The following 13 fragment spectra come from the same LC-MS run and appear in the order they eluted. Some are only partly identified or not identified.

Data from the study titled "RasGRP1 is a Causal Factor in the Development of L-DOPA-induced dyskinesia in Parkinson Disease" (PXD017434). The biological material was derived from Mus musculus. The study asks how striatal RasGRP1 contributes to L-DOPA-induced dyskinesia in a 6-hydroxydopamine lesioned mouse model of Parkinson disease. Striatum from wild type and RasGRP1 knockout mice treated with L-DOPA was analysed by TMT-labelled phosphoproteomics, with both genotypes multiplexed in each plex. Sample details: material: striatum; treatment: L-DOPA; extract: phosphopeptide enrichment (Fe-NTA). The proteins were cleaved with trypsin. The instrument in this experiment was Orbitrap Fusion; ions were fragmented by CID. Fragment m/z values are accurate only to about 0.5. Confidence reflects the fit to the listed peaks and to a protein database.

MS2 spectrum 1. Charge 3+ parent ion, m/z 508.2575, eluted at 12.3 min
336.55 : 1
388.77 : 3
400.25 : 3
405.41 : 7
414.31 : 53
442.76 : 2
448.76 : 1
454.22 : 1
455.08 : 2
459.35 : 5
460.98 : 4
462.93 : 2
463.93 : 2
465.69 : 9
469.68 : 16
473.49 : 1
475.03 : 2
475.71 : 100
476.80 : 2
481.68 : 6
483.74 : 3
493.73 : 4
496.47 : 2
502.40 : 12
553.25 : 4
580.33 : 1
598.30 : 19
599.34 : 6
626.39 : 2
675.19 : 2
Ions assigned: y3 +PQR (400.25), y5 +PT (598.30), b6-H3PO4++ (414.31), b7-H3PO4++ (462.93), parent-H3PO4+++ (475.71), parent-H2O+++ (502.40), y5 13C (599.34)
Likeliest peptide: (tmt)-RSPTSS(ph)PTPQR
Conf.: 0.85
Also possible: (tmt)-RSPTS(ph)SPTPQR (0.05)
Same sequence; the site is what is uncertain.
Mods: a TMT 6/10/11-plex tag on the N-terminus and phosphorylation on S6; Precursor mass error: +0.2 ppm; Precursor neutral mass: 1521.751 Da

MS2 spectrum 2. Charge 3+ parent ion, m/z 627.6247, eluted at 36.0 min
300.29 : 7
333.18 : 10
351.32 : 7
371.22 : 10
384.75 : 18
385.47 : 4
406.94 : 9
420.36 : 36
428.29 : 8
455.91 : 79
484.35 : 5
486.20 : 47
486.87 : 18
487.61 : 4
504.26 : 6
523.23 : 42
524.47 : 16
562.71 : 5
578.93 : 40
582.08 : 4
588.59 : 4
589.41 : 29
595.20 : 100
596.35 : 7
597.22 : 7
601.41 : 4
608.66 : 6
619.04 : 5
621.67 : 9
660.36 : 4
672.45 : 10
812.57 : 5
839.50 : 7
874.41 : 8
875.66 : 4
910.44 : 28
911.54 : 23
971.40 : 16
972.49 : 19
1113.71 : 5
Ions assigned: y5 (523.23), y8 +PSS(ph) (874.41), y9 +P (971.40), y9++ (486.20), b5++ (384.75), b6 +A (839.50), b6++ (420.36), b7 +A (910.44), b7++ (455.91), b4-H3PO4++ (300.29), b6-H3PO4++ (371.22), b7-H3PO4 (812.57), b7-H3PO4++ (406.94), parent-H3PO4+++ (595.20), parent-H2O+++ (621.67)
Likeliest peptide: (tmt)-RGS(ph)SAAAPPSS(ph)PPPGR
Conf.: 0.45
Also possible: (tmt)-RGSS(ph)AAAPPSS(ph)PPPGR (0.45); another sequence or form (0.10)
Same sequence; the site is what is uncertain.
Precursor neutral mass: 1879.852 Da

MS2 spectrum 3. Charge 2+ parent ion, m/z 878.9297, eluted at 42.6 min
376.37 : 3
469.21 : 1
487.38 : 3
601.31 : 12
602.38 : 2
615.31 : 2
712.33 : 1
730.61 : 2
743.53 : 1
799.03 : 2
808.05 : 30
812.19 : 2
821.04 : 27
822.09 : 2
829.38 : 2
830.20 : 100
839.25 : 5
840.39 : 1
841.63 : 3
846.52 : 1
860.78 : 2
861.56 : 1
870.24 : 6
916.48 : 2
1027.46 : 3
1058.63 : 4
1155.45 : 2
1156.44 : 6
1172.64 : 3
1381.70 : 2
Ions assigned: y1 +K(tmt) (376.37), y3 +PQ (601.31), y4 +E (730.61), y6 +GE (916.48), y8 +QQ (1172.64), b7 (1027.46), b8 +E (1156.44), b10 +PQ (1381.70), b4-H3PO4 (615.31), b5-H3PO4 (743.53), b8-H3PO4 (1058.63), b9-H3PO4 (1155.45), parent-H3PO4++ (830.20), y3 13C (602.38)
Likeliest peptide: (tmt)-STS(ph)QQGEEPQK(tmt)
Conf.: 0.45
Also possible: (tmt)-S(ph)TSQQGEEPQK(tmt) (0.35); (tmt)-ST(ph)SQQGEEPQK(tmt) (0.20)
Same sequence; the site is what is uncertain.
Precursor neutral mass: 1755.845 Da

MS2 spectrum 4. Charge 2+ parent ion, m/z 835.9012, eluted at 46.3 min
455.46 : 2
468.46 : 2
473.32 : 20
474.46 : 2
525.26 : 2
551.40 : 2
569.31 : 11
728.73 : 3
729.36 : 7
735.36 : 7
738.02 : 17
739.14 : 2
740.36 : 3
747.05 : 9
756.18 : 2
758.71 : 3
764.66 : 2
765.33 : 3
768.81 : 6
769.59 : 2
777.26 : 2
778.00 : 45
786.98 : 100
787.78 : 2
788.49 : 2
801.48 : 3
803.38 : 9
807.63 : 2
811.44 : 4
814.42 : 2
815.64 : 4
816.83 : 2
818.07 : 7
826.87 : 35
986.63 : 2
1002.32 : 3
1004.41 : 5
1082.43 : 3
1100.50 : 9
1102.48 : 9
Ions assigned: y2 +PK(tmt) (473.32), y7 (1102.48), b3 +(tmt)-THT (569.31), y5-H3PO4 (740.36), y7-H3PO4 (1004.41), b3-H2O (551.40), b5-H3PO4 (735.36), b8-H3PO4 (1100.50), parent-H3PO4++ (786.98), parent-H2O++ (826.87), y2 13C (474.46)
Likeliest peptide: (tmt)-THTPS(ph)PTS(ph)PK(tmt)
Conf.: 0.80
Also possible: (tmt)-THTPS(ph)PT(ph)SPK(tmt) (0.05); another sequence or form (0.15)
Same sequence; the site is what is uncertain.
Precursor neutral mass: 1669.788 Da

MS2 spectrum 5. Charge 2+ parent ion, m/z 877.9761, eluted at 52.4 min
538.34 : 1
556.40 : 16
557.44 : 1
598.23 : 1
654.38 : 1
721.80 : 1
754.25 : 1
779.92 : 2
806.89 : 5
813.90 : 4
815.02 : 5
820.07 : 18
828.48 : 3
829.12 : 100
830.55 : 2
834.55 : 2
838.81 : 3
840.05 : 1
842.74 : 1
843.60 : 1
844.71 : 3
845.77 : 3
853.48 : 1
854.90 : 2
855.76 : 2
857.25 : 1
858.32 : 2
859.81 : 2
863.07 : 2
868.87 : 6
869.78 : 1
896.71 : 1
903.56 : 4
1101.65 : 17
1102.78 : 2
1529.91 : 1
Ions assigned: y6 (903.56), y8 +PT (1101.65), b3-H3PO4 (556.40), parent-H3PO4++ (829.12), parent-H2O++ (868.87), b3-H3PO4 13C (557.44), y8 13C (1102.78)
Likeliest peptide: (tmt)-RST(ph)PTPELTSK(tmt)
Conf.: 0.70
Also possible: (tmt)-RS(ph)TPTPELTSK(tmt) (0.20); another sequence or form (0.10)
Same sequence; the site is what is uncertain.
Precursor neutral mass: 1753.938 Da

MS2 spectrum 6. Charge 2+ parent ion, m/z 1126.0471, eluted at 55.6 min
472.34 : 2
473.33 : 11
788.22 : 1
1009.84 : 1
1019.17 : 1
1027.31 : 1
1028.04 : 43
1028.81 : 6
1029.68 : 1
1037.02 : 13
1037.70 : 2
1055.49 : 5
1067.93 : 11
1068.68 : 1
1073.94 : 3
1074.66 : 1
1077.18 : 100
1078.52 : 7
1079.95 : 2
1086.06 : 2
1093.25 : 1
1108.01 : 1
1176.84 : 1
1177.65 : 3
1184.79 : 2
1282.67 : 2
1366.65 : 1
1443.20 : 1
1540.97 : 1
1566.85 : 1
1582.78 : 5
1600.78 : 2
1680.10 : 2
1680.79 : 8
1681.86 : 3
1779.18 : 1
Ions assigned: y2 +PK(tmt) (473.33), b8 (1282.67), y11-H3PO4 (1366.65), y13-H3PO4 (1566.85), b7-H3PO4 (1055.49), b8-H3PO4 (1184.79), b12-H3PO4 (1680.79), parent-H3PO4++ (1077.18), b12-H3PO4 13C (1681.86)
Likeliest peptide: (tmt)-K(tmt)AEGAGT(ph)EEEGT(ph)PK(tmt)
Conf.: 0.90
Mods: a TMT 6/10/11-plex tag on the N-terminus, a TMT 6/10/11-plex tag on K1, phosphorylation on T7, phosphorylation on T12 and a TMT 6/10/11-plex tag on K14; Precursor mass error: +0.3 ppm; Precursor neutral mass: 2250.080 Da

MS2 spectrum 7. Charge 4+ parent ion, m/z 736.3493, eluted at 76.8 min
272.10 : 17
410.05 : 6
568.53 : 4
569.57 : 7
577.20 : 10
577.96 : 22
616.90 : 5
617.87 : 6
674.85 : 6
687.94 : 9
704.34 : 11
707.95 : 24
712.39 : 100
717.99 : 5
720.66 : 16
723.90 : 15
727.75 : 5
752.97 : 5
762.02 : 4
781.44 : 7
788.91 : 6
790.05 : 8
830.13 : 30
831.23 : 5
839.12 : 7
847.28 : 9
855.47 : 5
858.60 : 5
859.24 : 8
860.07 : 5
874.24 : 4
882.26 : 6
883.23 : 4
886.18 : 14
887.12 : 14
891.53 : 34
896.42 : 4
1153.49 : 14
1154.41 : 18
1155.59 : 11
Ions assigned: y2 +PR (272.10), y10 (1153.49), y10++ (577.20), b8++ (723.90), b10++ +ET (839.12), b19+++ (891.53), y6-NH3 (781.44), b10-H2O++ (830.13), b19-H3PO4+++ (858.60)
Likeliest peptide: (tmt)-K(tmt)YS(ph)NSDNVETIPNSGHMEEPR
Conf.: 0.60
Also possible: (tmt)-K(tmt)YSNS(ph)DNVETIPNSGHMEEPR (0.25); another sequence or form (0.15)
Same sequence; the site is what is uncertain.
Precursor neutral mass: 2941.368 Da

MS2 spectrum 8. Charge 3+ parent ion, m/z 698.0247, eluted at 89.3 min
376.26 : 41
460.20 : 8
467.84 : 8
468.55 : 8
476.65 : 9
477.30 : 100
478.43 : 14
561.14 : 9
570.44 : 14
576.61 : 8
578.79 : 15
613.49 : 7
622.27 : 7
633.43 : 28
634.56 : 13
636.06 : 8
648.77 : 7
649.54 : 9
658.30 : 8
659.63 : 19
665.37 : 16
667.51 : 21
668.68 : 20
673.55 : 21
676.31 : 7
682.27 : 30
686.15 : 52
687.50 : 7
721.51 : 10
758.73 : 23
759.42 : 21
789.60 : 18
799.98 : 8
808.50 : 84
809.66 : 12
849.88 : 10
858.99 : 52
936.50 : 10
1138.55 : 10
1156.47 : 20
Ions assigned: y1 +K(tmt) (376.26), y2 +T (477.30), y4 +GV (633.43), y7 +SSE (936.50), y11++ (676.31), b9 (1156.47), b9++ (578.79), b10++ +S (622.27), b13++ +SEG (758.73), b14++ +V (808.50), b15++ +T (858.99), y11-H2O++ (667.51), b9-H2O (1138.55), b10-H2O++ (613.49), b12-H2O++ (721.51), b15-H2O++ (849.88), parent-H3PO4+++ (665.37), y2 13C (478.43), y4 13C (634.56)
Likeliest peptide: (tmt)-SLS(ph)GSTNTVSSEGVTK(tmt)
Conf.: 0.40
Also possible: (tmt)-S(ph)LSGSTNTVSSEGVTK(tmt) (0.25); (tmt)-SLSGS(ph)TNTVSSEGVTK(tmt) (0.15); (tmt)-SLSGST(ph)NTVSSEGVTK(tmt) (0.05)
Same sequence; the site is what is uncertain.
Precursor neutral mass: 2091.052 Da

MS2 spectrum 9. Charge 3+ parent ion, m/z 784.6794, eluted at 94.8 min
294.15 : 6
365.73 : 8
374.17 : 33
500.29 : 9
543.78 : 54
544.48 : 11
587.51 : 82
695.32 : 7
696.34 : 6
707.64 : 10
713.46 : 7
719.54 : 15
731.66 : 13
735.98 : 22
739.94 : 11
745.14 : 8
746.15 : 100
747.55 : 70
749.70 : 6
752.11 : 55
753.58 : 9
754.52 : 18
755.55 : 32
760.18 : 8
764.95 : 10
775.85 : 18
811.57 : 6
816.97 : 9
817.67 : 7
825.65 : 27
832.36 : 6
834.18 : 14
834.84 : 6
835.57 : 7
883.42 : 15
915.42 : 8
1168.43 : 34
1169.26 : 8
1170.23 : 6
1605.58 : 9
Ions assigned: y3 +PNK(tmt) (587.51), y3++ (294.15), y4 +C(cam) (747.55), y4++ (374.17), y7++ +PEI (543.78), y10++ +PSS(ph) (719.54), b6 (915.42), b12 (1605.58), b6-H3PO4 (817.67), b9-H3PO4 (1168.43), b12-H3PO4++ (754.52), b13-H3PO4++ (834.18), parent-H3PO4+++ (752.11), b9-H3PO4 13C (1169.26)
Likeliest peptide: (tmt)-SETS(ph)SNPSS(ph)PEIC(cam)PNK(tmt)
Conf.: 0.20
Also possible: (tmt)-S(ph)ETSSNPSS(ph)PEIC(cam)PNK(tmt) (0.20); (tmt)-SET(ph)SSNPSS(ph)PEIC(cam)PNK(tmt) (0.15); (tmt)-SETSS(ph)NPSS(ph)PEIC(cam)PNK(tmt) (0.10); another sequence or form (0.35)
Same sequence; the site is what is uncertain.
Precursor neutral mass: 2351.016 Da

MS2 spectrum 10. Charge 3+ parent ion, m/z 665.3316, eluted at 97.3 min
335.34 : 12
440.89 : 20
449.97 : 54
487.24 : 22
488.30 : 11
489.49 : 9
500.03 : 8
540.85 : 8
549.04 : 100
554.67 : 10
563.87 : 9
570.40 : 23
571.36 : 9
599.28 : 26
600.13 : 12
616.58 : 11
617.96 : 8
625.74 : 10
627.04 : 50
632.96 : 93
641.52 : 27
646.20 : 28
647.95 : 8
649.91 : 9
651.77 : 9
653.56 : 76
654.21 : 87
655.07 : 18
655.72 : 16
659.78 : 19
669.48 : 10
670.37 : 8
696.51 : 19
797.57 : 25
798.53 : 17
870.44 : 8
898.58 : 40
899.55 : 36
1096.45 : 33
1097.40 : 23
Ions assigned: y4 (487.24), y5 +S(ph) (654.21), y7 +SE (870.44), y9 +PE (1096.45), y9++ (549.04), y10++ +T (599.28), b3 +(tmt)-NIL (570.40), b4 +V (669.48), b5 +Q (797.57), b6 +T (898.58), b6++ (449.97), a4 (641.52), parent-H3PO4+++ (632.96), b3 13C (571.36), y5 13C (655.07), y9 13C (1097.40)
Likeliest peptide: (tmt)-NILVQTPESES(ph)PQSR
Conf.: 0.95
Mods: a TMT 6/10/11-plex tag on the N-terminus and phosphorylation on S11; Precursor mass error: +0.5 ppm; Precursor neutral mass: 1992.973 Da

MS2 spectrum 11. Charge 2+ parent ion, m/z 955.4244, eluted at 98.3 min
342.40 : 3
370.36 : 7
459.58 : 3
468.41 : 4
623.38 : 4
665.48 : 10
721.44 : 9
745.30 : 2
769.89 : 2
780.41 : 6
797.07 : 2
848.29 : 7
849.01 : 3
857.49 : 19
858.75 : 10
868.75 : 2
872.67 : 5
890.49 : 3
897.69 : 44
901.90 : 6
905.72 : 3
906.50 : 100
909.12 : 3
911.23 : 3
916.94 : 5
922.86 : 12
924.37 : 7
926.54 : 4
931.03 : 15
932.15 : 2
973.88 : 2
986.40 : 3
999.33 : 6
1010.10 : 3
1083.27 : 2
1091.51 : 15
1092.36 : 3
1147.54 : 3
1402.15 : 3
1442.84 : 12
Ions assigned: y3 +C(cam)EK(tmt) (665.48), y4 +D (780.41), y7 +PTL (1091.51), y10 +PSS(ph) (1442.84), b2 +(tmt)-S(ph)A (468.41), b2-H3PO4 (370.36), b5-H3PO4 (721.44), b9-H3PO4 (1147.54), parent-H3PO4++ (906.50), y7 13C (1092.36)
Likeliest peptide: (tmt)-S(ph)APSS(ph)PTLDC(cam)EK(tmt)
Conf.: 0.45
Also possible: (tmt)-SAPS(ph)S(ph)PTLDC(cam)EK(tmt) (0.35); (tmt)-S(ph)APS(ph)SPTLDC(cam)EK(tmt) (0.10)
Same sequence; the site is what is uncertain.
Precursor neutral mass: 1908.834 Da

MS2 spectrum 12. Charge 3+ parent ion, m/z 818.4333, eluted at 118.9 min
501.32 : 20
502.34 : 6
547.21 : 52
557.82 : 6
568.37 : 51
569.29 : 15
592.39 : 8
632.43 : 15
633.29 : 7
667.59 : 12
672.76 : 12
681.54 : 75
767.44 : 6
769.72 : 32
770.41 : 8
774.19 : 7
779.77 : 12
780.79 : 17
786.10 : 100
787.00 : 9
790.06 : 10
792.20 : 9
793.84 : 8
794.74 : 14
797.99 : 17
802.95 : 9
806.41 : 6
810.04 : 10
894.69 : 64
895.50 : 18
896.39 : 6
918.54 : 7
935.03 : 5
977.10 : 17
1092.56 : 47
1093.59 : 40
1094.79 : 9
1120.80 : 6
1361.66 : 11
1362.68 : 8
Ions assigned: y5 (501.32), y12 (1092.56), y12++ (547.21), b7 (894.69), b12 (1361.66), b12++ (681.54), b3-H2O (568.37), b12-H2O++ or b12-NH3++ (672.76), y17++ or b5 (780.79), parent-H3PO4+++ (786.10), y5 13C (502.34), b3-H2O 13C (569.29), b7 13C (895.50), y12 13C (1093.59), b12 13C (1362.68)
Likeliest peptide: (tmt)-RLSPPGGSGS(ph)GVPGGGPLLPTAGR
Conf.: 0.35
Also possible: (tmt)-RLSPPGGS(ph)GSGVPGGGPLLPTAGR (0.15); (tmt)-RLS(ph)PPGGSGSGVPGGGPLLPTAGR (0.10); another sequence or form (0.40)
Same sequence; the site is what is uncertain.
Precursor neutral mass: 2452.278 Da

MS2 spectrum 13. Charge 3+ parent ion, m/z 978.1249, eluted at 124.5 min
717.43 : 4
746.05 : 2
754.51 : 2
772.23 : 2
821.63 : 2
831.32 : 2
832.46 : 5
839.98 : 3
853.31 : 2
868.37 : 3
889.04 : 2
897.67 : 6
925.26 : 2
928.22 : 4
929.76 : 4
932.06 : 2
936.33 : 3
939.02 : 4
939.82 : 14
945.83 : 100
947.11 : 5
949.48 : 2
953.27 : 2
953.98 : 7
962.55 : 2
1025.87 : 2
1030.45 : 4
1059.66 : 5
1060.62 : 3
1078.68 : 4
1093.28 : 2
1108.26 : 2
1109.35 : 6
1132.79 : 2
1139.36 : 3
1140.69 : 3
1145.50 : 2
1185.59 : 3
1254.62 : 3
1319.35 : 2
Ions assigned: y4 (717.43), y5 +D (832.46), y12++ (839.98), b8 (1139.36), b9 +D (1254.62), b6-H2O (949.48), b13-H3PO4++ (821.63), b17-H3PO4++ (1059.66), parent-H3PO4+++ (945.83)
Likeliest peptide: (tmt)-RES(ph)VVSGDDRAEEDMDDVLEK(tmt)
Conf.: 0.50
Also possible: (tmt)-RESVVS(ph)GDDRAEEDMDDVLEK(tmt) (0.40)
Same sequence; the site is what is uncertain.
Precursor neutral mass: 2931.353 Da